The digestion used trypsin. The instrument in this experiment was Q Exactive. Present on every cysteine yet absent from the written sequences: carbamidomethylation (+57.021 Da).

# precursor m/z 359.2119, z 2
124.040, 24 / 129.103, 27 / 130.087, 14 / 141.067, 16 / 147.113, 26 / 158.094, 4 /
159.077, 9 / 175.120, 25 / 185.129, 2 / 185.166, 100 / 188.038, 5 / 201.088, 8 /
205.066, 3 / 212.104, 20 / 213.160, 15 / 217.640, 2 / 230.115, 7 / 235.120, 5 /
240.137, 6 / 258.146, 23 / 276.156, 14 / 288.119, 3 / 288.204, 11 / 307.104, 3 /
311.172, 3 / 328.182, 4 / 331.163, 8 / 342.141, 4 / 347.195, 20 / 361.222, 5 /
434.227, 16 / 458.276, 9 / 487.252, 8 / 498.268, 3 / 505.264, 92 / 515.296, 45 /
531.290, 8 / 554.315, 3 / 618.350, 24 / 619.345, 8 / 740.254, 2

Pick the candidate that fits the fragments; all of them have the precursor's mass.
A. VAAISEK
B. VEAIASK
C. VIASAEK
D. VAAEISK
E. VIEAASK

Answer: C, VIASAEK. The number of matched b and y ions is 3 for A, 2 for B, 7 for C, 2 for D and 4 for E.

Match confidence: firm, 99%
Interpreted peaks:
y1	147.113
y2	276.156
y3	347.195
y4	434.227
y5	505.264
y6	618.350
b2	213.160
y1-H2O	129.103
y1-NH3	130.087
y2-H2O	258.146
y5-H2O	487.252
a2	185.166
internal-AS-H2O	141.067
internal-AS	159.077
internal-IA	185.129
internal-AE	201.088
internal-ASA-H2O	212.104
internal-ASA	230.115
internal-SAE	288.119